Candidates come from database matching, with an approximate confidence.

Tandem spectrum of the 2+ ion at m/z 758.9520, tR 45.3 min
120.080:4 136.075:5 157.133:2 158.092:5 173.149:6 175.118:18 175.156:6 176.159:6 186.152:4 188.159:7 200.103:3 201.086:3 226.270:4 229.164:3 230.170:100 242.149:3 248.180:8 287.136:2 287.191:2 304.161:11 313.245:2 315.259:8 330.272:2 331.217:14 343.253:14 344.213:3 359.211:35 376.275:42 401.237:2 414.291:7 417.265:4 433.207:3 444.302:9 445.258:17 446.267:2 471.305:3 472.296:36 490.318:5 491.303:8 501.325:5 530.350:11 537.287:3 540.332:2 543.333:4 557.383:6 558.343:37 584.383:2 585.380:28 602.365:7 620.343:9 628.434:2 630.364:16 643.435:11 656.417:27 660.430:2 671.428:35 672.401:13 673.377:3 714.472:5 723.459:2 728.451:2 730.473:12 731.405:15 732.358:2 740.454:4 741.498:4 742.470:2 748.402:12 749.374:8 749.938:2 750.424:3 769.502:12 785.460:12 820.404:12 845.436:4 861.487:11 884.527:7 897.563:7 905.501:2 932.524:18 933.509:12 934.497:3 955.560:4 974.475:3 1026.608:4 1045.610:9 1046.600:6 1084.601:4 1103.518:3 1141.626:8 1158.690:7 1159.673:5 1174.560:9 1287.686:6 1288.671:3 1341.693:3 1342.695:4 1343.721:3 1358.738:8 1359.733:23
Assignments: intact tag (230.170); a1 (331.217); b1 (359.211); y1 (376.275); a2 (444.302); b2 (472.296); y2 (491.303); a3 (557.383); b3 (585.380); y3 (620.343); b4 (656.417); y4 (748.402); precursor-H2O(2+) (749.938); b5 (769.502); y5 (861.487); b6 (897.563); y6 (932.524); b7 (1026.608); y7 (1045.610); b8 (1141.626); y8 (1158.690)
Plausible peptides:
* [+229.1629]-ELIALQEDK[+229.1629] (0.99)
Chemical formula: C62[13C]8H119N13[15N]2O21; Intensity explained: 44%; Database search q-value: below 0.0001; Source protein: Sarcolemmal membrane-associated protein (SLMAP, Q14BN4); Location: 239-247; Stretches of unproven order: none

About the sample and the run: Sample source (organism): Homo sapiens. Recorded for this sample: strain: SaOS-2; material: osteosarcoma cells; tmt mix: MST4 overexpression and empty vector control, three replicates each. The peptides come from proteins digested with trypsin. Spectra were acquired by HCD fragmentation; the instrument was Orbitrap Fusion.